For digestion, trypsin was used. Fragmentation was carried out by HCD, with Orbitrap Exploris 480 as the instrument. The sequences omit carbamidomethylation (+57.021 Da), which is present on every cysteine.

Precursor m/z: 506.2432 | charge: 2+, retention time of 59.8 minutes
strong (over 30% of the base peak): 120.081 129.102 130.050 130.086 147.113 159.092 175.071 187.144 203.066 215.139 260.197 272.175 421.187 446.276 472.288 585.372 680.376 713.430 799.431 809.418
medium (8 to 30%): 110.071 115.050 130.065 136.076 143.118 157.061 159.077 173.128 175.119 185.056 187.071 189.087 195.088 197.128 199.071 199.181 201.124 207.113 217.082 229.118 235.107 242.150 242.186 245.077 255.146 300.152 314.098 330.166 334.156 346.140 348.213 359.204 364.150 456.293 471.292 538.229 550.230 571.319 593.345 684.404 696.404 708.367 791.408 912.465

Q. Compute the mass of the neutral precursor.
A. 1010.472 Da, where the mass equals 2 times (m/z − 1.00728).

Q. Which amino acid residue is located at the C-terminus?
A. Lysine, symbol K.

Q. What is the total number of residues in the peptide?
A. Length: 8 residues.

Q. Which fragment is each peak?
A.
120.08,immonium F
129.10,y1-H2O
130.09,y1-NH3
147.11,y1
159.09,immonium W
175.07,a2
185.06,b2-H2O
203.07,b2
242.19,y2-H2O
260.20,y2
314.10,b3-H2O
346.14,internal ESF-H2O
364.15,internal ESF
421.19,internal SFW
446.28,y3
550.23,internal ESFW
593.35,y4
680.38,y5
791.41,y6-H2O
809.42,y6

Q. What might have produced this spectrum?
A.
1. DSESFWIK: 99%
Looks chimeric with: DALQLISPR, 2+, precursor 506.79. Ions: y1 175.12, b2 187.07, y3 359.20, y4 472.29, y5 585.37, y6 713.43